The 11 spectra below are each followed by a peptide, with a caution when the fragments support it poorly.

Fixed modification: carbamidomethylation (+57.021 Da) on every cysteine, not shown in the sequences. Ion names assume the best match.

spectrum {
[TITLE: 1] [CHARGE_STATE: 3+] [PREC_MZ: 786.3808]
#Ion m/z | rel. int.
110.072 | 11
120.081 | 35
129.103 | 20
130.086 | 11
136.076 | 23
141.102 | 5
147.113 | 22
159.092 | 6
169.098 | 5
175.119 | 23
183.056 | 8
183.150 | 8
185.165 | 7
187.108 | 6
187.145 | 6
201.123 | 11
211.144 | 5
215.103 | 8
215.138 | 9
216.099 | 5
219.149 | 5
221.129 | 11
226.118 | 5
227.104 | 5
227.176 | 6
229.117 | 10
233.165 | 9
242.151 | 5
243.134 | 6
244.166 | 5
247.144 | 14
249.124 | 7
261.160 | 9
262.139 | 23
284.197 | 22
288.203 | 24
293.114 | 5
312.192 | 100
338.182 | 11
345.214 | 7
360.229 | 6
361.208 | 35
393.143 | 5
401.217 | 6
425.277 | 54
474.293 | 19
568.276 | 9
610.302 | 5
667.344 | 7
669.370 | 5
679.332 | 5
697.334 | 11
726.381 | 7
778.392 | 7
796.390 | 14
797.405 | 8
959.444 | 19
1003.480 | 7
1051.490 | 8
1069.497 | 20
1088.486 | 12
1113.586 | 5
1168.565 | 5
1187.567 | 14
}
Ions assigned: [(175.119, "y1"), (338.182, "y2"), (568.276, "y4"), (667.344, "y5"), (959.444, "y7"), (1088.486, "y8"), (1187.567, "y9"), (610.302, "b5"), (697.334, "b6"), (796.390, "b7"), (1069.497, "b10"), (1168.565, "b11"), (679.332, "b6-H2O"), (778.392, "b7-H2O"), (1051.490, "b10-H2O"), (110.072, "imm(H)"), (136.076, "imm(Y)")]
Suggested sequence: HMIIDSVESGVVEYEVTEYR isolated at M+2 (99%)

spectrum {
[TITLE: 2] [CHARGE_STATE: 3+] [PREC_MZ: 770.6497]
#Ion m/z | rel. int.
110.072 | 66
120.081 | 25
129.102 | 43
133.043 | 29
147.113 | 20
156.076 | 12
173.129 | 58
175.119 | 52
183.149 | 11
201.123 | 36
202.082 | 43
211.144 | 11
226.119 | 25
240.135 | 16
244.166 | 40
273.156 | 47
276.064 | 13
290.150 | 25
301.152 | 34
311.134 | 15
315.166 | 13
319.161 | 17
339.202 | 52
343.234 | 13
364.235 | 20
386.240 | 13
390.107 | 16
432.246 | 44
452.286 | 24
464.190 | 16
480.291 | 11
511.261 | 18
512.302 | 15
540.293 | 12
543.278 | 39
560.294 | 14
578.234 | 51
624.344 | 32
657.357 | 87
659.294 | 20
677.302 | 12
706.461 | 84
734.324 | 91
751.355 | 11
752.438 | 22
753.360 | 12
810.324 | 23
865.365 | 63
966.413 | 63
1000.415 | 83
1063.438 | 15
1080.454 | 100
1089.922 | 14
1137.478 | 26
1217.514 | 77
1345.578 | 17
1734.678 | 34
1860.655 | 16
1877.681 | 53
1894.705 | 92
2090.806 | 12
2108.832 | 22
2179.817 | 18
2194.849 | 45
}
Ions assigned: [(175.119, "y1"), (464.190, "y3"), (578.234, "y4"), (677.302, "y5"), (734.324, "y6"), (865.365, "y7"), (966.413, "y8"), (1080.454, "y9"), (1217.514, "y10"), (1345.578, "y11"), (810.324, "y13²⁺"), (1734.678, "y14"), (1894.705, "y15"), (2194.849, "y19"), (201.123, "b2"), (315.166, "b4"), (659.294, "y5-H2O"), (1063.438, "y9-NH3"), (1877.681, "y15-NH3"), (2090.806, "y18-NH3"), (240.135, "b3-H2O"), (173.129, "a2"), (202.082, "internal SGG"), (276.064, "internal CD"), (301.152, "internal SGGV"), (390.107, "internal CDN"), (110.072, "imm(H)"), (133.043, "imm(C(cam))")]
Suggested sequence: ISGGVCDNCQHNTMGVNCER isolated at M+2 (99%)

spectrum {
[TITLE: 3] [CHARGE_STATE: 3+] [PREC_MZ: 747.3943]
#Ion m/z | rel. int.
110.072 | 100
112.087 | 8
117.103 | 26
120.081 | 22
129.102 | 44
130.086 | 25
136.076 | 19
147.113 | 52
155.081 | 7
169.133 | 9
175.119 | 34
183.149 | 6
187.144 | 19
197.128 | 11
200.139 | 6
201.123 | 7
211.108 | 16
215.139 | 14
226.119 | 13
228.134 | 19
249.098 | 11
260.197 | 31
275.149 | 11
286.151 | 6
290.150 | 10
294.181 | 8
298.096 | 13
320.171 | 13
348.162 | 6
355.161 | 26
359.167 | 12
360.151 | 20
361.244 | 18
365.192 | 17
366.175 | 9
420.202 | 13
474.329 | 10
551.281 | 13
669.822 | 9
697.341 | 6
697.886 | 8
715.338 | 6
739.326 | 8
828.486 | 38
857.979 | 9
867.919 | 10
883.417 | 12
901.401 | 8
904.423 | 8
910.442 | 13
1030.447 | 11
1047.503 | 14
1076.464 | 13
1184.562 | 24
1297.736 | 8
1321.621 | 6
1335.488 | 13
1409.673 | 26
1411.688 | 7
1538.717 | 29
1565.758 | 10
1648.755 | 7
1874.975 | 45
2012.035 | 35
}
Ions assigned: [(147.113, "y1"), (260.197, "y2"), (361.244, "y3"), (474.329, "y4"), (828.486, "y8"), (1297.736, "y13"), (857.979, "y16²⁺"), (1874.975, "y17"), (2012.035, "y18"), (228.134, "b2"), (365.192, "b3"), (1411.688, "b12"), (1565.758, "b14"), (883.417, "b16²⁺"), (129.102, "y1-H2O"), (130.086, "y1-NH3"), (211.108, "b2-NH3"), (697.341, "b12-H2O²⁺"), (200.139, "a2"), (155.081, "internal PG"), (187.144, "internal IT-CO"), (197.128, "internal IT-H2O"), (215.139, "internal IT"), (226.119, "internal APG"), (298.096, "internal HC"), (355.161, "internal PGAE"), (110.072, "imm(H)"), (112.087, "imm(R-NH3)"), (120.081, "imm(F)")]
Suggested sequence: VQHCFNRPITSAPGAELTLK isolated at M+1 (99%)

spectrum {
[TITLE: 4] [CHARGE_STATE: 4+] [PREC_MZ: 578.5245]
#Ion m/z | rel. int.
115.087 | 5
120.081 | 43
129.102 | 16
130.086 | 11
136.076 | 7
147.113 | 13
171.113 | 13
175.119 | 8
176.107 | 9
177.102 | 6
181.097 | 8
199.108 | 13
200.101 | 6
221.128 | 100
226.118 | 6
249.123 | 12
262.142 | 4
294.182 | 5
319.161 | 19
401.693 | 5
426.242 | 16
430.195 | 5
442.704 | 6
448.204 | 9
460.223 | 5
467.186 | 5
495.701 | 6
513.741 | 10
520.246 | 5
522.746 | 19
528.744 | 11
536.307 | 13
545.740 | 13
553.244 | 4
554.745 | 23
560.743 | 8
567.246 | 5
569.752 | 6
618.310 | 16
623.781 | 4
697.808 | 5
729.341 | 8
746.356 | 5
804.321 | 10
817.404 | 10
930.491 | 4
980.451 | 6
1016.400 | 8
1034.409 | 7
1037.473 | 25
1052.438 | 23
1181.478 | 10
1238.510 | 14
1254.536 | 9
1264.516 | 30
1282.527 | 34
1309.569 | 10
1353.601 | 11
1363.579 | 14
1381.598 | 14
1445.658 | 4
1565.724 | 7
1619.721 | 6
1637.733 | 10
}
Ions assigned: [(147.113, "y1"), (262.142, "y2"), (319.161, "y3"), (448.204, "y4"), (618.310, "y6"), (817.404, "y8"), (930.491, "y9"), (1637.733, "y15"), (249.123, "b2"), (1052.438, "b9"), (1181.478, "b10"), (1282.527, "b11"), (1381.598, "b12"), (1565.724, "b14"), (129.102, "y1-H2O"), (130.086, "y1-NH3"), (430.195, "y4-H2O"), (729.341, "y7-NH3"), (697.808, "y13-H2O²⁺"), (1619.721, "y15-H2O"), (1264.516, "b11-H2O"), (1363.579, "b12-H2O"), (221.128, "a2"), (1254.536, "a11"), (1353.601, "a12"), (171.113, "internal VA"), (181.097, "internal PT-H2O"), (199.108, "internal PT"), (200.101, "internal AQ"), (226.118, "internal PQ"), (120.081, "imm(F)")]
Suggested sequence: TFPTINPQDETVIAQVAEGDK and a calcium ion in place of two protons (+37.947 Da), position not fixed by the fragments (90%)

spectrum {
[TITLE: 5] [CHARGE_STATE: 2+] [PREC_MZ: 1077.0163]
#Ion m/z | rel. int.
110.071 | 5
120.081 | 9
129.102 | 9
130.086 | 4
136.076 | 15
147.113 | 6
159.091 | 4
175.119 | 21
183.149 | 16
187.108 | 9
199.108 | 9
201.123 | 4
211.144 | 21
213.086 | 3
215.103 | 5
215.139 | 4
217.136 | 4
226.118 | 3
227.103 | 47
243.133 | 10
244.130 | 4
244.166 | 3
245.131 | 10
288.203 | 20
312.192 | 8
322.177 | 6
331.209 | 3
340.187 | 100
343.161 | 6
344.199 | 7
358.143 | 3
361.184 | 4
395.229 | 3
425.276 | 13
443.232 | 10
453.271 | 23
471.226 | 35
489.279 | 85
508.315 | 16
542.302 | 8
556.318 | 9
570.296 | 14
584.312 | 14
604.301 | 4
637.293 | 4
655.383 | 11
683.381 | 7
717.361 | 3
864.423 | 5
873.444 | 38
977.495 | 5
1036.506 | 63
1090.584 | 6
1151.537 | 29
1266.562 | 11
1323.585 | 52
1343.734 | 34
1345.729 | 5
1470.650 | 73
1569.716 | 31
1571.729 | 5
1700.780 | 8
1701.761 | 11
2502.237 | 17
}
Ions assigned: [(175.119, "y1"), (331.209, "y3"), (489.279, "y5"), (604.301, "y6"), (873.444, "y9"), (1036.506, "y10"), (1151.537, "y11"), (1266.562, "y12"), (1323.585, "y13"), (1470.650, "y14"), (1569.716, "y15"), (211.144, "b2"), (340.187, "b3"), (453.271, "b4"), (584.312, "b5"), (683.381, "b6"), (322.177, "b3-H2O"), (183.149, "a2"), (312.192, "a3"), (425.276, "a4"), (556.318, "a5"), (655.383, "a6"), (199.108, "internal PT"), (215.139, "internal EL-CO"), (217.136, "internal LM-CO"), (227.103, "internal PE"), (243.133, "internal EL"), (245.131, "internal LM"), (344.199, "internal LMV"), (471.226, "internal PELM"), (570.296, "internal PELMV"), (717.361, "internal PELMVF"), (120.081, "imm(F)"), (136.076, "imm(Y)")]
Suggested sequence: LPELMVFGN[+0.9840]DYPTADGTGVR (99%)

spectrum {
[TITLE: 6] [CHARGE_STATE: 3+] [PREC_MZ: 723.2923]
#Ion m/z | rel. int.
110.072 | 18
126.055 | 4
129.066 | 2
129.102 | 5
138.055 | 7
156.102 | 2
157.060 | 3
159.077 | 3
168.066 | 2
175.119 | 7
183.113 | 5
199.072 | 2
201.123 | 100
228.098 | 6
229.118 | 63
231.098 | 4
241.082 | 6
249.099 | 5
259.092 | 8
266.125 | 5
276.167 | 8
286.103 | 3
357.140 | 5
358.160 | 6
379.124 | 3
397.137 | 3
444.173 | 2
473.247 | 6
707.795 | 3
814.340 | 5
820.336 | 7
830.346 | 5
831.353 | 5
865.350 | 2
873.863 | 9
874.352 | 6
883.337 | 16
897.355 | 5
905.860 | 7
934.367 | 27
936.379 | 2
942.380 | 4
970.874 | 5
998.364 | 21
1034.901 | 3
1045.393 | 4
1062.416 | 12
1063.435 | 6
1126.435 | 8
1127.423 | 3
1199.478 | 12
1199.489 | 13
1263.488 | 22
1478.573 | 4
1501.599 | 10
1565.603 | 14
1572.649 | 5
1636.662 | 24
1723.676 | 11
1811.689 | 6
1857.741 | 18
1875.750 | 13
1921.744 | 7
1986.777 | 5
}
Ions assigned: [(175.119, "y1"), (276.167, "y2"), (883.337, "y7"), (998.364, "y8"), (1126.435, "y9"), (1263.488, "y10"), (1478.573, "y12"), (1565.603, "y13"), (1636.662, "y14"), (1723.676, "y15"), (905.860, "y16²⁺"), (1034.901, "y18²⁺"), (229.118, "b2"), (358.160, "b3"), (473.247, "y4-CH4SO"), (934.367, "y8-CH4SO"), (1199.489, "y10-CH4SO"), (1501.599, "y13-CH4SO"), (1572.649, "y14-CH4SO"), (873.863, "y16-CH4SO²⁺"), (897.355, "y16-NH3²⁺"), (1875.750, "y17-CH4SO"), (1921.744, "y17-H2O"), (201.123, "a2"), (159.077, "internal SA"), (231.098, "internal EE-CO"), (241.082, "internal EE-H2O"), (259.092, "internal EE"), (266.125, "internal QH"), (110.072, "imm(H)")]
Suggested sequence: VEESSASSQHQN[+0.9840]GCEM[+15.9949]NTR (98%)

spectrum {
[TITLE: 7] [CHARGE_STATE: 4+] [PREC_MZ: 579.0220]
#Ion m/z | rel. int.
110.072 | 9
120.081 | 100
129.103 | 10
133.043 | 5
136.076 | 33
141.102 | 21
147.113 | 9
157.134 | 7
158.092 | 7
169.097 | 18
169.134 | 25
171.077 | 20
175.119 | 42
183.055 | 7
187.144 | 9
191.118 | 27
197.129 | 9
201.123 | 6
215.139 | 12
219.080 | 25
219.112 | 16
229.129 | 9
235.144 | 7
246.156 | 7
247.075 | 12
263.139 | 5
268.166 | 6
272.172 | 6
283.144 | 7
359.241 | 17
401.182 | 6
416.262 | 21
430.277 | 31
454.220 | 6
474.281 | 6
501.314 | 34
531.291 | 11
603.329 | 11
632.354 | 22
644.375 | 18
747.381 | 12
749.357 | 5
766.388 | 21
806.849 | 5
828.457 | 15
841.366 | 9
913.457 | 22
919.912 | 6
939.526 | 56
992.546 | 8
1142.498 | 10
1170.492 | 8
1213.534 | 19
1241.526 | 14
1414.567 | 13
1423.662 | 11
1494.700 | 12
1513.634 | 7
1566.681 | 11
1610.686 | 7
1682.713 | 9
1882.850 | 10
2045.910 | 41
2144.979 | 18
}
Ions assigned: none
Suggested sequence: unassigned

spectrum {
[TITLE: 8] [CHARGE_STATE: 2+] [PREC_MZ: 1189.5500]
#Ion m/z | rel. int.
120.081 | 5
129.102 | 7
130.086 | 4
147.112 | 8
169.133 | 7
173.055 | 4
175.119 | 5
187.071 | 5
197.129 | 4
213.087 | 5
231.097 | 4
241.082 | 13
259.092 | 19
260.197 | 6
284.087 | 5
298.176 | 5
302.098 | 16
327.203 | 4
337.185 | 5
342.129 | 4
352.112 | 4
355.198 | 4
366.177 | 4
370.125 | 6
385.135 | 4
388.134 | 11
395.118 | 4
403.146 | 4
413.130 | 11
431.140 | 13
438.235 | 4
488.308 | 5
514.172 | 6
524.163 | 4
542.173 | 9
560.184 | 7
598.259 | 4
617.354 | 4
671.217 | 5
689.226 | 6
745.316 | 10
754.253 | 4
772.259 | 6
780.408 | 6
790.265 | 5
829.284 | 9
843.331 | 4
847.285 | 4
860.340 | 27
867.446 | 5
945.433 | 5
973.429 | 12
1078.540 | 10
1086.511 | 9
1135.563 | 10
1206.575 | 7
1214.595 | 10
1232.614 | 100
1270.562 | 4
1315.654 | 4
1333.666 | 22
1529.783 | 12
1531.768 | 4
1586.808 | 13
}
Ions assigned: [(147.112, "y1"), (260.197, "y2"), (488.308, "y4"), (617.354, "y5"), (780.408, "y6"), (867.446, "y7"), (1078.540, "y9"), (1135.563, "y10"), (1232.614, "y11"), (1333.666, "y12"), (1529.783, "y14"), (1586.808, "y15"), (173.055, "b2"), (302.098, "b3"), (431.140, "b4"), (560.184, "b5"), (689.226, "b6"), (790.265, "b7"), (847.285, "b8"), (129.102, "y1-H2O"), (130.086, "y1-NH3"), (1214.595, "y11-H2O"), (1315.654, "y12-H2O"), (284.087, "b3-H2O"), (413.130, "b4-H2O"), (542.173, "b5-H2O"), (671.217, "b6-H2O"), (772.259, "b7-H2O"), (829.284, "b8-H2O"), (403.146, "a4"), (169.133, "internal PV-CO"), (187.071, "internal GE"), (197.129, "internal PV"), (213.087, "internal ET-H2O"), (231.097, "internal ET"), (241.082, "internal EE-H2O"), (259.092, "internal EE"), (298.176, "internal PVT"), (355.198, "internal TGPV"), (366.177, "internal PGPN"), (370.125, "internal EEE-H2O"), (388.134, "internal EEE")]
Suggested sequence: N[+0.9840]GEEEETGPVTPGPNSYEDILK isolated at M+2 (90%)

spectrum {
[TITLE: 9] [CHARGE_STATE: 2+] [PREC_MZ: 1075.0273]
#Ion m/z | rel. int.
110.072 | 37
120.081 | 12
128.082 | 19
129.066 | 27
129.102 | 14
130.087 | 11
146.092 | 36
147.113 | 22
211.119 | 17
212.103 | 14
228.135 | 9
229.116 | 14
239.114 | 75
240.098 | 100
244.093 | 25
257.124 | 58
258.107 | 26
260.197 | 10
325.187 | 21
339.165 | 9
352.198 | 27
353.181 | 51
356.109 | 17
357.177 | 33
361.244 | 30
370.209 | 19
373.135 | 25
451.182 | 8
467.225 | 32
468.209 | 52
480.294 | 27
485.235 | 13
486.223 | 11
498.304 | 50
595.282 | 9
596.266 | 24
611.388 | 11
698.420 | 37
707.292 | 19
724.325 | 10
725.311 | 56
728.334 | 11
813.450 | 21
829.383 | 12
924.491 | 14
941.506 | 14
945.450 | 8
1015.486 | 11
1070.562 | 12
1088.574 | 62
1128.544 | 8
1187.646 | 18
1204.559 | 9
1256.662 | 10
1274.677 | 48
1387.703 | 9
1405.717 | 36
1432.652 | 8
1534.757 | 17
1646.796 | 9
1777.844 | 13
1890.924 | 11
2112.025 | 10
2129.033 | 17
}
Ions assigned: [(147.113, "y1"), (260.197, "y2"), (361.244, "y3"), (498.304, "y4"), (611.388, "y5"), (698.420, "y6"), (813.450, "y7"), (941.506, "y8"), (1088.574, "y9"), (1187.646, "y10"), (1274.677, "y11"), (1405.717, "y12"), (1534.757, "y13"), (1777.844, "y15"), (1890.924, "y16"), (257.124, "b2"), (370.209, "b3"), (485.235, "b4"), (129.102, "y1-H2O"), (130.087, "y1-NH3"), (480.294, "y4-H2O"), (1070.562, "y9-H2O"), (1256.662, "y11-H2O"), (1387.703, "y12-H2O"), (239.114, "b2-H2O"), (240.098, "b2-NH3"), (352.198, "b3-H2O"), (353.181, "b3-NH3"), (467.225, "b4-H2O"), (468.209, "b4-NH3"), (595.282, "b5-H2O"), (596.266, "b5-NH3"), (724.325, "b6-H2O"), (725.311, "b6-NH3"), (229.116, "internal LD"), (244.093, "internal DQ"), (258.107, "internal QE"), (357.177, "internal QLD"), (373.135, "internal DQE"), (486.223, "internal LDQE"), (110.072, "imm(H)"), (120.081, "imm(F)")]
Suggested sequence: QQLDQEMSVFQDSLHTLK isolated at M+2 (99%)

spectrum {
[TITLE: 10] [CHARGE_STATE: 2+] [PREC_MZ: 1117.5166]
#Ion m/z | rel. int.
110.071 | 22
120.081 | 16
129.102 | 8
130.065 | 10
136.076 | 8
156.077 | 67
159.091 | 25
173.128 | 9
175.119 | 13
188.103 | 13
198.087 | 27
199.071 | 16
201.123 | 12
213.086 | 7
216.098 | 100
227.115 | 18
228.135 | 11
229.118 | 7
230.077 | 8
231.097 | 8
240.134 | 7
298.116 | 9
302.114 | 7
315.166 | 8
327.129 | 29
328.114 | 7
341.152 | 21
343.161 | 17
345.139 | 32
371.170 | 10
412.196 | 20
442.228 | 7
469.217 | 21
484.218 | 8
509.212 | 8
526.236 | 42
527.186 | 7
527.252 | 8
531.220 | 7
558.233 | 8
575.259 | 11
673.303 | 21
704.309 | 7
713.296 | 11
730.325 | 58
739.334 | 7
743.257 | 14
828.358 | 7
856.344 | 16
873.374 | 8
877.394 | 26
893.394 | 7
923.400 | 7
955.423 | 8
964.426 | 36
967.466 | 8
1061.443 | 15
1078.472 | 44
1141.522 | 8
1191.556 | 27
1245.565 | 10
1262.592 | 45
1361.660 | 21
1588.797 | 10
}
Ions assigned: [(156.077, "y1"), (227.115, "y2"), (341.152, "y3"), (412.196, "y4"), (469.217, "y5"), (526.236, "y6"), (673.303, "y7"), (730.325, "y8"), (877.394, "y9"), (964.426, "y10"), (1078.472, "y11"), (1191.556, "y12"), (1262.592, "y13"), (1361.660, "y14"), (1588.797, "y17"), (216.098, "b2"), (345.139, "b3"), (531.220, "b4"), (873.374, "b8"), (509.212, "y6-NH3"), (713.296, "y8-NH3"), (1061.443, "y11-NH3"), (1245.565, "y13-NH3"), (198.087, "b2-H2O"), (199.071, "b2-NH3"), (327.129, "b3-H2O"), (328.114, "b3-NH3"), (743.257, "b7-NH3"), (856.344, "b8-NH3"), (955.423, "b9-NH3"), (188.103, "a2"), (213.086, "internal TE-H2O"), (228.135, "internal IN"), (230.077, "internal DGG"), (231.097, "internal TE"), (302.114, "internal WD"), (315.166, "internal INS"), (343.161, "internal DGGL"), (110.071, "imm(H)"), (120.081, "imm(F)"), (159.091, "imm(W)")]
Suggested sequence: NTEWDGGLVAINSFGFGGANAH (99%)

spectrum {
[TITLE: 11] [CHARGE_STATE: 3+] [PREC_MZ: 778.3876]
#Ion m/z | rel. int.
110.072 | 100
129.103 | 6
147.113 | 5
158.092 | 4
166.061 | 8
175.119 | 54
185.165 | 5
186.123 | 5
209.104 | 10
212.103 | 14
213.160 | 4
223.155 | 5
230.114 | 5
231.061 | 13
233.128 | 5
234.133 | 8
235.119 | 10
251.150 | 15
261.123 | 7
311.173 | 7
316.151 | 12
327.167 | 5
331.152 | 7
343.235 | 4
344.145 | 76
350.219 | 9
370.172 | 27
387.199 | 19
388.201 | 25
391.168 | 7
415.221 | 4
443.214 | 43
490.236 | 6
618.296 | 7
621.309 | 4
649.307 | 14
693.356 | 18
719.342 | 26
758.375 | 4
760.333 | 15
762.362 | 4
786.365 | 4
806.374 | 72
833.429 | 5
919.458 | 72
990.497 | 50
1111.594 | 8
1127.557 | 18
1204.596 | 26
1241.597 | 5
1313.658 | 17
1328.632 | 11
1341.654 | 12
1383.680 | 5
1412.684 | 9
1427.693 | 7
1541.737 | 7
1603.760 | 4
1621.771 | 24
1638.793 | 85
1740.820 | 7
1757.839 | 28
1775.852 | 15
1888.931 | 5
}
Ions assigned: [(175.119, "y1"), (490.236, "y4"), (618.296, "y5"), (719.342, "y6"), (806.374, "y7"), (919.458, "y8"), (990.497, "y9"), (1127.557, "y10"), (1241.597, "y11"), (621.309, "y11²⁺"), (1328.632, "y12"), (1427.693, "y13"), (1541.737, "y14"), (1638.793, "y15"), (1775.852, "y16"), (1888.931, "y17"), (231.061, "b2"), (344.145, "b3"), (443.214, "b4"), (693.356, "b6"), (1204.596, "b11"), (1341.654, "b12"), (1412.684, "b13"), (158.092, "y1-NH3"), (762.362, "y14-H2O²⁺"), (1621.771, "y15-NH3"), (1757.839, "y16-H2O"), (316.151, "a3"), (415.221, "a4"), (1313.658, "a12"), (185.165, "internal IV-CO"), (209.104, "internal HA"), (212.103, "internal PN"), (213.160, "internal IV"), (223.155, "internal IH-CO"), (230.114, "internal TQ"), (235.119, "internal HP"), (251.150, "internal IH"), (311.173, "internal PNV"), (350.219, "internal VIH"), (649.307, "internal PNVSNH"), (110.072, "imm(H)")]
Suggested sequence: DDIVIHPNVSNHAISTQNNSR isolated at M+2 (99%)

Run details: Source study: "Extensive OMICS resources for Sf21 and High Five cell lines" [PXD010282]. The study covers Spodoptera frugiperda and Trichoplusia ni. Peptides were generated by digestion with trypsin. The peak lists were processed by MaxQuant, which moves fragments of known charge to their 1+ m/z.